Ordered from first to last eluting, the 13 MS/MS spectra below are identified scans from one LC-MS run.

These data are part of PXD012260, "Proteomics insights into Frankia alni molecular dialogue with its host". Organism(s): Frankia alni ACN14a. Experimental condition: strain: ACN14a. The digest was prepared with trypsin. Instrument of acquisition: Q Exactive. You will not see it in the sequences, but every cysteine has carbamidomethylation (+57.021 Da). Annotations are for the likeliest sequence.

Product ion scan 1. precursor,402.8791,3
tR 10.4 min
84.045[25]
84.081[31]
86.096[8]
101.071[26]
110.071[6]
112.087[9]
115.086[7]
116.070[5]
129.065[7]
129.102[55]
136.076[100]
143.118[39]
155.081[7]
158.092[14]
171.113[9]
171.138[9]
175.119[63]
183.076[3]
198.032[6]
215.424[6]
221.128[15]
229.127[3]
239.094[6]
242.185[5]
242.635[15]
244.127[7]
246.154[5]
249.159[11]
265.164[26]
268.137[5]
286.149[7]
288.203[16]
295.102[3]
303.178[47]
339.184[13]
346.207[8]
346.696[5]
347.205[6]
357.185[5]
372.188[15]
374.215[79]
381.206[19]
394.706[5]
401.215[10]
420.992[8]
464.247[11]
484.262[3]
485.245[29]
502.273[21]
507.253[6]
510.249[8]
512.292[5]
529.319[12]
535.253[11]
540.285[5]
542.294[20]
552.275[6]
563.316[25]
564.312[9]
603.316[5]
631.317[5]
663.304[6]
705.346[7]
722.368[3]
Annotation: y1 +R 175.119 | y2 +A 246.154 | y3 +G 303.178 | y4 +A 374.215 | y5 +Q 502.273 | b2 +AV 171.113 | b6 542.294 | y1-NH3 158.092 | y2-NH3 229.127 | y3-NH3 286.149 | y4-NH3 357.185 | y5-NH3 485.245 | y10-NH3^2 510.249 | a2 143.118 | int AG 129.065 | int KD 244.127 | int KDAG 372.188 | imm. Q-NH3 84.045 | imm. K-NH3 84.081 | imm. Q 101.071 | imm. R-NH3 112.087 | imm. Y 136.076
Suggested sequence: AVKDAGYQAGAR [firm]
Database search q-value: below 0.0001 | Organism: Frankia alni

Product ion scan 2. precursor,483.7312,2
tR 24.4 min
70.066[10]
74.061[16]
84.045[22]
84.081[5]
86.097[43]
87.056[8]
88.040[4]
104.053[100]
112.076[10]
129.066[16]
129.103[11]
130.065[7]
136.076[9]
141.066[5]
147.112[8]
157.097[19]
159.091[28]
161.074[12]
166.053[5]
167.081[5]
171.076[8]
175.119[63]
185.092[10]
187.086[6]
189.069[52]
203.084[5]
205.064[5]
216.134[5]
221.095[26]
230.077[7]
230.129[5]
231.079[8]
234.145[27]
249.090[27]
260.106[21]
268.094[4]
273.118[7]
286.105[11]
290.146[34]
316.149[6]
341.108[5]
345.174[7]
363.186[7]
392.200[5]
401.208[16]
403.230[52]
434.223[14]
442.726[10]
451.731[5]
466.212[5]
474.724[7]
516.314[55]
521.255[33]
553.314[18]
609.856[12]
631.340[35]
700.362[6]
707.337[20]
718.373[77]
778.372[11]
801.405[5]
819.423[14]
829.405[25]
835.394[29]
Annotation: y1 +R 175.119 | y2 +D 290.146 | y3 +I 403.230 | y4 +L 516.314 | y5 +D 631.340 | y6 +S 718.373 | y7 +T 819.423 | b2 +M[Oxidation]T 249.090 | y2-NH3 273.118 | y6-H2O 700.362 | y7-H2O 801.405 | y7-H2O^2 401.208 | b2-CH4SO 185.092 | b2-H2O 231.079 | a2 221.095 | p-CH4SO^2 451.731 | p-H2O^2 474.724 | int SDL 316.149 | imm. T 74.061 | imm. L/I 86.097 | imm. D 88.040 | imm. M 104.053
Suggested sequence: M[Oxidation]TSDLIDR [firm]
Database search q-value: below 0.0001 | Organism: Frankia alni
Likely co-fragmented peptide: MGAWSAESK, charge 2, m/z 483.72; its peaks: y1 147.112 | b2 189.069 | y2 234.145 | b3 260.106 | y3 363.186 | y4 434.223 | y5 521.255 | y6 707.337 | y7 778.372 | y8 835.394

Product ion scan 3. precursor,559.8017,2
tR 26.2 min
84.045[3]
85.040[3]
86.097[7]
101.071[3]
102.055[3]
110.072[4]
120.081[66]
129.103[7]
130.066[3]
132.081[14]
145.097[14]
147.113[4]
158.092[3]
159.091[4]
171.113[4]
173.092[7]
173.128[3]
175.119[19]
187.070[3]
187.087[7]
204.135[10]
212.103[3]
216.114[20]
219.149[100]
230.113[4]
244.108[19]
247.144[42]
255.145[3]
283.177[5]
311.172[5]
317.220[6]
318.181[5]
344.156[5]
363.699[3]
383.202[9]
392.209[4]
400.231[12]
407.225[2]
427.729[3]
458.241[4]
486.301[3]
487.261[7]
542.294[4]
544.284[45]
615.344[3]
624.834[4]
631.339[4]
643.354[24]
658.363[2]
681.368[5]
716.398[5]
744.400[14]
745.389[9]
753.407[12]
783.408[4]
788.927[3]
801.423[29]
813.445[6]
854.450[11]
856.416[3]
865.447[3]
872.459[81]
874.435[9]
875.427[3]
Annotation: y1 +R 175.119 | y4 +PGA 400.231 | y5 +S 487.261 | y6 +G 544.284 | y7 +V 643.354 | y8 +T 744.400 | y9 +G 801.423 | y10 +A 872.459 | b2 +FV 247.144 | b3 +A 318.181 | y1-NH3 158.092 | y4-NH3 383.202 | y8-H2O^2 363.699 | y9-H2O 783.408 | y9-H2O^2 392.209 | y10-H2O 854.450 | y10-H2O^2 427.729 | b5-H2O 458.241 | a2 219.149 | int VA 171.113 | int AGT-H2O 212.103 | int AGT 230.113 | imm. F 120.081
Suggested sequence: FVAGTVGSPGAR [firm]
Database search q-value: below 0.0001 | Organism: Frankia alni
Likely co-fragmented peptide: TATRPPGPSPTETLPR, charge 3, m/z 559.97; its peaks: b2 173.092 | y4 486.301 | y5 615.344 | b7 681.368 | y6 716.398 | y7 813.445

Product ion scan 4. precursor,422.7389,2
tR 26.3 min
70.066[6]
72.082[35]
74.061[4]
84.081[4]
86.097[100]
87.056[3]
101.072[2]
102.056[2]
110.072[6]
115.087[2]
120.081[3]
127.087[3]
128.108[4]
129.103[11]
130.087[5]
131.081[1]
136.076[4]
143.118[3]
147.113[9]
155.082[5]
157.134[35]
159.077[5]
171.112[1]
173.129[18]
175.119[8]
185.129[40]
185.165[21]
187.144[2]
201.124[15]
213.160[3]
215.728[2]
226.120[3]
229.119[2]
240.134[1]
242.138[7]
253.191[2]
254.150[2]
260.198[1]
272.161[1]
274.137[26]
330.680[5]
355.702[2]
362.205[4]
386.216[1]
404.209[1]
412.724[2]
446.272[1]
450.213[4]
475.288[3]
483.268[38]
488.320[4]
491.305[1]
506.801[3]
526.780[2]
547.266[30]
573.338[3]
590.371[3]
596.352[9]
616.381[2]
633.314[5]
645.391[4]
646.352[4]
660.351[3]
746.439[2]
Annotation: y1 +R 175.119 | y3 +QM[Oxidation] 450.213 | y4 +P 547.266 | y4^2 274.137 | y5 +L 660.351 | y5^2 330.680 | b2 +AL 185.129 | y3-CH4SO 386.216 | y4-CH4SO 483.268 | y4-CH4SO^2 242.138 | y5-CH4SO 596.352 | a2 157.134 | int PQ 226.120 | imm. P 70.066 | imm. L/I 86.097 | imm. Q 101.072
Suggested sequence: ALLPQM[Oxidation]R [good]
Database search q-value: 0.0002 | Organism: Frankia alni

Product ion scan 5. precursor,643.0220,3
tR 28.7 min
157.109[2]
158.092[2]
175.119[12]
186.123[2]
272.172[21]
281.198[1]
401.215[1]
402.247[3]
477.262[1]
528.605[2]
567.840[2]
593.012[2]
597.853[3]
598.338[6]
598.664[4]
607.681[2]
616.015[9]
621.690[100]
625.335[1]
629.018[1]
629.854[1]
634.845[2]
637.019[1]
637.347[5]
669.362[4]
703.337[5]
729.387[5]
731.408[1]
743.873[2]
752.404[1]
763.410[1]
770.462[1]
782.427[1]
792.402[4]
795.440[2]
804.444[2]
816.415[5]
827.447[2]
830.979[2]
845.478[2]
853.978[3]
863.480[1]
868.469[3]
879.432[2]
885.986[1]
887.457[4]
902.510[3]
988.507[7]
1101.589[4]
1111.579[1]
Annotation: y1 +R 175.119 | y3 +QV 402.247 | y6 +PTE 729.387 | y10^2 629.854 | y15^2 885.986 | b6 669.362 | b7 +M[Oxidation] 816.415 | b13^2 763.410 | b14^2 +Q 827.447 | y1-H2O 157.109 | y1-NH3 158.092 | y7-NH3 868.469 | y10-CH4SO^2 597.853 | y13-NH3^2 792.402 | y15-CH4SO^2 853.978 | b7-CH4SO 752.404 | p-CH4SO^3 621.690 | p-H2O^3 637.019 | p-NH3^3 637.347
Suggested sequence: RVAVNEM[Oxidation]LIRPTEQVR [good]
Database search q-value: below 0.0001 | Organism: Frankia alni

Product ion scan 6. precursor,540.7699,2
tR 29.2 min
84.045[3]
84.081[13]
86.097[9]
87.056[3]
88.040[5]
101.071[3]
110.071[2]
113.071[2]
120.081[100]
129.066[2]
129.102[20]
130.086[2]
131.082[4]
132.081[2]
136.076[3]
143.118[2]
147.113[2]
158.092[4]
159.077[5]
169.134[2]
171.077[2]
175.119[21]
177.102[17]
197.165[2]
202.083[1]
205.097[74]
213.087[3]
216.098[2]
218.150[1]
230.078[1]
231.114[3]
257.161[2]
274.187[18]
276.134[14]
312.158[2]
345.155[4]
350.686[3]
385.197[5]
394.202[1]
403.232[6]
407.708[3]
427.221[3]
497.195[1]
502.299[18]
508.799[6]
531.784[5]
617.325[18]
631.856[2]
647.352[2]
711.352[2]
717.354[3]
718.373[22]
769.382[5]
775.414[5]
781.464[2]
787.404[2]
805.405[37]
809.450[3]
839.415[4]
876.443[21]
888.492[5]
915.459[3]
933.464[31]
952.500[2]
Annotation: y1 +R 175.119 | y2 +V 274.187 | y3 +E 403.232 | y4 +V 502.299 | y5 +D 617.325 | y6 +T 718.373 | y7 +S 805.405 | y8 +A 876.443 | y9 +G 933.464 | b2 +FG 205.097 | b3 +A 276.134 | y1-NH3 158.092 | y2-NH3 257.161 | y6-H2O^2 350.686 | y7-H2O^2 394.202 | y9-H2O 915.459 | b4-H2O 345.155 | a2 177.102 | int GA-CO 101.071 | int GA 129.066 | int AS-CO 131.082 | int AS 159.077 | int GAS 216.098 | imm. E-H2O 84.045 | imm. D 88.040 | imm. F 120.081
Suggested sequence: FGASTDVEVR [firm]
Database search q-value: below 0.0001 | Organism: Frankia alni

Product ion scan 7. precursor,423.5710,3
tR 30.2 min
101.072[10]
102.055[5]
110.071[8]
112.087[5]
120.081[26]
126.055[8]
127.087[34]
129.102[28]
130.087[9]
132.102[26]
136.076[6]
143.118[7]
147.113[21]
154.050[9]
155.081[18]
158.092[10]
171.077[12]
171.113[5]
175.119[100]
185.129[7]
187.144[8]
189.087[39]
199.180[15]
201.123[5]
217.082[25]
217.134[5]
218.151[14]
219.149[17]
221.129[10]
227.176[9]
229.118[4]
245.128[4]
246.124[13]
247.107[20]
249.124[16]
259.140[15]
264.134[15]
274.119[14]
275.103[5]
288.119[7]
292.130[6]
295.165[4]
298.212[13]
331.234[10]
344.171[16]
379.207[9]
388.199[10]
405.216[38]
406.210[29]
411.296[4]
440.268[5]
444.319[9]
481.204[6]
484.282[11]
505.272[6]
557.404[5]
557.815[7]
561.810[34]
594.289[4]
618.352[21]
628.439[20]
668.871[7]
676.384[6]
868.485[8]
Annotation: y1 +K 147.113 | y7 868.485 | y8^2 +V 484.282 | y9^2 +F 557.815 | b2 +GP 155.081 | y1-H2O 129.102 | y1-NH3 130.087 | a2 127.087 | imm. H 110.071 | imm. F 120.081
Suggested sequence: GPFVDDHLLKK [good]
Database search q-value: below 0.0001 | Organism: Frankia alni
Likely co-fragmented peptide: SEAIIIAK, charge 2, m/z 422.76; its peaks: b2 217.082 | y2 218.151 | b3 288.119 | y3 331.234 | y4 444.319 | y5 557.404 | y6 628.439

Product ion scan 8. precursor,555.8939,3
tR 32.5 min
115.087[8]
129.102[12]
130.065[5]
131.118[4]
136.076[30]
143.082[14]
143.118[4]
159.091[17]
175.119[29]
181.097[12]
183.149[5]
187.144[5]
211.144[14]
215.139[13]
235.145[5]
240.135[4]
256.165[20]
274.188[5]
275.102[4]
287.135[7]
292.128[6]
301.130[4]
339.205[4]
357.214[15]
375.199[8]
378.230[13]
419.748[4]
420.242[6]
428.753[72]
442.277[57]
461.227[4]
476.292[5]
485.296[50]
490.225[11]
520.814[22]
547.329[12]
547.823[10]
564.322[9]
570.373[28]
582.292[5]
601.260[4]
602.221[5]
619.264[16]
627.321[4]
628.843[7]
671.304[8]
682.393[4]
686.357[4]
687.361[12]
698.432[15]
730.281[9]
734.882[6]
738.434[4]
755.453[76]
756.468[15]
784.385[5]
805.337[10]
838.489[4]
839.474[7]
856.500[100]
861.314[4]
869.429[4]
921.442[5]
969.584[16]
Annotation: y1 +R 175.119 | y3 +AE 375.199 | y4 +D 490.225 | y5 +E 619.264 | y6 +W 805.337 | b2 +YH 301.130 | b5 +DDA 602.221 | b6 +Q 730.281 | b7 +M 861.314 | y2-NH3 287.135 | y5-H2O 601.260 | imm. Y 136.076 | imm. W 159.091
Suggested sequence: YHDDAQMWEDAER [firm]
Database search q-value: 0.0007 | Organism: Frankia alni

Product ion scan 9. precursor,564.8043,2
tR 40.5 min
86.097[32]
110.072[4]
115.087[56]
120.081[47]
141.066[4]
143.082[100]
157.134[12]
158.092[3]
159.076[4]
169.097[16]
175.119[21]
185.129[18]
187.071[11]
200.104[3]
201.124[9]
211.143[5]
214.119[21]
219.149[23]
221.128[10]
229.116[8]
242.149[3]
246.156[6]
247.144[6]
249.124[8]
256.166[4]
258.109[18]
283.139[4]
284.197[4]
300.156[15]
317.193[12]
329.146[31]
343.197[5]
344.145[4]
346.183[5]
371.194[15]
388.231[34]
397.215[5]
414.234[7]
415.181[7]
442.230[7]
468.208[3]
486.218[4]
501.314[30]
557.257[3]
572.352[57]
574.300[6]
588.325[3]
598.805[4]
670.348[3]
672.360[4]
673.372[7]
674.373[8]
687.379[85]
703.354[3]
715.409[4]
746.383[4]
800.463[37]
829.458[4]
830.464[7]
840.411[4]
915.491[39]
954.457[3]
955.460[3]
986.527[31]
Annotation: y1 +R 175.119 | y2 +A 246.156 | y3 +A 317.193 | y4 +A 388.231 | y5 +L 501.314 | y6 +A 572.352 | y7 +D 687.379 | y8 +L 800.463 | y9 +D 915.491 | y10 +A 986.527 | b2 +AA 143.082 | b3 +A 214.119 | b4 +D 329.146 | b5 +L 442.230 | b6 +D 557.257 | y1-NH3 158.092 | y7-NH3 670.348 | a2 115.087 | a5 414.234 | int AL-CO 157.134 | int AD-CO 159.076 | int AL 185.129 | int AD 187.071 | int DL-CO 201.124 | int DL 229.116 | int ALA 256.166 | int AAD 258.109 | int ADL 300.156 | int DLD 344.145 | int AADL 371.194 | int ADLD 415.181 | imm. L/I 86.097
Suggested sequence: AAADLDALAAAR [firm]
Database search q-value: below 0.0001 | Organism: Frankia alni

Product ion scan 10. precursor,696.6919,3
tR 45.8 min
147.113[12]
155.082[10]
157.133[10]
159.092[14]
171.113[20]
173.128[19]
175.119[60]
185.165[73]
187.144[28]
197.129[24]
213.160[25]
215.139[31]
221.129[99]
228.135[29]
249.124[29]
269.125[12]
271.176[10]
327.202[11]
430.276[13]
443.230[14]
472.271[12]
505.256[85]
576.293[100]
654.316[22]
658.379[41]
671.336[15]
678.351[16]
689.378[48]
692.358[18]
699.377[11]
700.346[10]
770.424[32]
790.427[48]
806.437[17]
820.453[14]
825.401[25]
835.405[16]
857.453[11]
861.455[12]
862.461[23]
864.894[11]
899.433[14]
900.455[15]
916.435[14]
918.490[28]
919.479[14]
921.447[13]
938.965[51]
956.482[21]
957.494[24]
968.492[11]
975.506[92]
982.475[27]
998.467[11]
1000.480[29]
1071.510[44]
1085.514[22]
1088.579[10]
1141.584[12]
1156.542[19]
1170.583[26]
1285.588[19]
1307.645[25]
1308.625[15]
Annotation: y1 +R 175.119 | y5 505.256 | y6 +A 576.293 | y7 +L 689.378 | y8 +T 790.427 | y9 +A 861.455 | y10 +G 918.490 | y11 +G 975.506 | y12 +I 1088.579 | b7 671.336 | b9 +PM 899.433 | b10 +T 1000.480 | b12 +IG 1170.583 | b15^2 +GAT 700.346 | b7-NH3 654.316 | b10-H2O 982.475 | int IGG 228.135 | int PMTI 443.230
Suggested sequence: LKAEDGGPMTIGGATLAGAAMR [firm]
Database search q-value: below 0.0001 | Organism: Frankia alni
Likely co-fragmented peptide: VLGGIGGEVHVDADAGPDALAR, charge 3, m/z 697.03; its peaks: b2 213.160 | b4 327.202 | y4 430.276 | y7 699.377 | y10 956.482 | y11 1071.510

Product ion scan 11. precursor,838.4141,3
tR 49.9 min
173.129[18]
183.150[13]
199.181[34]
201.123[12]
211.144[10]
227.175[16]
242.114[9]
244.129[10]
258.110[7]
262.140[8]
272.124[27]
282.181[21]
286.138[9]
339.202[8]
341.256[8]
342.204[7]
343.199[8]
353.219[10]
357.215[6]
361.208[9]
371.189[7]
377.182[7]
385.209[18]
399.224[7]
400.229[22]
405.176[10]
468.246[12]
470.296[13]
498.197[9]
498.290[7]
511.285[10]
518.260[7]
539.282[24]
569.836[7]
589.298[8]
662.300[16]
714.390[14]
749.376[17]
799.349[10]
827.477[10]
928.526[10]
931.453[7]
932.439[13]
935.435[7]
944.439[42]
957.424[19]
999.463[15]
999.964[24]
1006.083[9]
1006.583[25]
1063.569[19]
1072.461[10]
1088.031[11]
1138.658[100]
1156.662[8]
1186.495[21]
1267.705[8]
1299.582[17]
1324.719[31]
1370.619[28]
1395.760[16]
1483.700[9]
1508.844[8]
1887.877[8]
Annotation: y2 +DK 262.140 | y3 +V 361.208 | y6 +GED 662.300 | y7 +H 799.349 | y9 +GT 957.424 | y10 +D 1072.461 | y11 +N 1186.495 | y12 +L 1299.582 | y13 +A 1370.619 | y14 +L 1483.700 | y18 1887.877 | y18^2 944.439 | b2 +LL 227.175 | b3 +D 342.204 | b4 +G 399.224 | b5 +V 498.290 | y2-H2O 244.129 | y3-H2O 343.199 | y18-H2O^2 935.435 | y19-H2O^2 999.463 | y19-NH3^2 999.964 | a2 199.181 | a5 470.296 | int PGS 242.114 | int DGV 272.124 | int LDG 286.138 | int LDGV 385.209 | int PGSY 405.176 | int PGSYL 518.260 | int PGSYLA 589.298
Suggested sequence: LLDGVQPGSYLALNDGTHGEDVDK [firm]
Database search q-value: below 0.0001 | Organism: Frankia alni

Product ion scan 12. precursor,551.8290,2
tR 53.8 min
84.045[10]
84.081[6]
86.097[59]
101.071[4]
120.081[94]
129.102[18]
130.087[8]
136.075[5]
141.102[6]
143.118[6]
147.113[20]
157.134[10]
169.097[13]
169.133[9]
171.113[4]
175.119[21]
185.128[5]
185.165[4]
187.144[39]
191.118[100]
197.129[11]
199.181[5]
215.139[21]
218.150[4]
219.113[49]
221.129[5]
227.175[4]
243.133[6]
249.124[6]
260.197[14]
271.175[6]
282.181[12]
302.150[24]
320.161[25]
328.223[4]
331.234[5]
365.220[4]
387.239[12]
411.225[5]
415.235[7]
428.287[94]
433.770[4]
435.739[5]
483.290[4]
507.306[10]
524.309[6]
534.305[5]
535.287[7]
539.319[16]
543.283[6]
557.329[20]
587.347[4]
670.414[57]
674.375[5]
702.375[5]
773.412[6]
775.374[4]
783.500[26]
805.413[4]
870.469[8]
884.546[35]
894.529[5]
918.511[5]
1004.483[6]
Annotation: y1 +K 147.113 | y2 +L 260.197 | y3 +A 331.234 | y4 +P 428.287 | y5 +E 557.329 | y6 +L 670.414 | y7 +L 783.500 | y8 +T 884.546 | b2 +AF 219.113 | b3 +T 320.161 | y1-H2O 129.102 | y1-NH3 130.087 | y5-H2O 539.319 | y8-H2O^2 433.770 | y9-H2O^2 507.306 | b3-H2O 302.150 | b4-H2O 415.235 | a2 191.118 | int PA-CO 141.102 | int AL-CO 157.134 | int PA 169.097 | int AL 185.128 | int TL-CO 187.144 | int TL-H2O 197.129 | int LL-CO 199.181 | int TL 215.139 | int FT-CO 221.129 | int LL 227.175 | int LE 243.133 | int FT 249.124 | int PAL 282.181 | int TLL 328.223 | int LEPA 411.225 | imm. E-H2O 84.045 | imm. K-NH3 84.081 | imm. L/I 86.097 | imm. F 120.081
Suggested sequence: AFTLLEPALK [firm]
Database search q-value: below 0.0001 | Organism: Frankia alni

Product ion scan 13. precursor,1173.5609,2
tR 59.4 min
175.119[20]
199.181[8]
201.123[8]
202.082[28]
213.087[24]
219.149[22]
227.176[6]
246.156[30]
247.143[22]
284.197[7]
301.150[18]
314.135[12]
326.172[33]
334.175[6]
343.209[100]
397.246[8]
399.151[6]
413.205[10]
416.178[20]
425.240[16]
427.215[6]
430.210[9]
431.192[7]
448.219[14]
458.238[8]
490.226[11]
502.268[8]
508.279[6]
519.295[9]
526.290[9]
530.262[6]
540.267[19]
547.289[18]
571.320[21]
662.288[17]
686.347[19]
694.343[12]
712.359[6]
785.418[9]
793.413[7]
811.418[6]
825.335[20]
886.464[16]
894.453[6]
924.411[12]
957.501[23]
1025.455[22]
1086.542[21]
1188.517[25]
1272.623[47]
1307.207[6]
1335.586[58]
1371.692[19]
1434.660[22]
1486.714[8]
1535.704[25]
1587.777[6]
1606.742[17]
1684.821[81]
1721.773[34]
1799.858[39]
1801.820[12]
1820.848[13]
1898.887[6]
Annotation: y1 +R 175.119 | y2 +A 246.156 | y4 +ED 490.226 | y7 +YGD 825.335 | y8 +V 924.411 | y9 +T 1025.455 | y10 +Y 1188.517 | y11 +F 1335.586 | y12 +V 1434.660 | y13 +T 1535.704 | y14 +A 1606.742 | y15 +D 1721.773 | y16 +V 1820.848 | b2 +VT 201.123 | b4 +PD 413.205 | b5 +L 526.290 | b8 +VDA 811.418 | b15 1684.821 | b5-H2O 508.279 | b8-H2O 793.413 | b9-H2O 894.453 | int TPD 314.135 | int PDL 326.172 | int PDLV 425.240 | int PDLVD 540.267
Suggested sequence: VTPDLVDATVFYTVYGDEDAR [firm]
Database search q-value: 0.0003 | Organism: Frankia alni
Likely co-fragmented peptide: FVSNVDPTDVWEATVDLDPAR, charge 2, m/z 1173.57; its peaks: b2 247.143 | b3 334.175 | y3 343.209 | b4 448.219 | y4 458.238 | b5 547.289 | y5 571.320 | y6 686.347 | y7 785.418 | y8 886.464 | y9 957.501 | y10 1086.542 | y11 1272.623 | y12 1371.692 | y13 1486.714 | y14 1587.777 | y16 1799.858